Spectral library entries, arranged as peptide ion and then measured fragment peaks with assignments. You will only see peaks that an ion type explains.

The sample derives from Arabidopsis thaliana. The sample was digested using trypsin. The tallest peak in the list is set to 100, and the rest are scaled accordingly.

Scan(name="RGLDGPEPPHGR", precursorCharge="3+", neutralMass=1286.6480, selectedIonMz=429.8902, masses=[158.09,175.12,185.11,232.14,233.63,282.16,369.20,381.18,442.24,466.25,481.26,499.26,563.30,697.36,725.36], heights=[10,36,5,7,10,17,14,22,30,66,5,100,59,23,39], label=["y1-NH3","y1","y3 2+","y2","y4 2+","y5 2+","y3","GPEP internal","b4","y4","b5-H2O","b5","y5","a7","b7"])
Estimated confidence: very high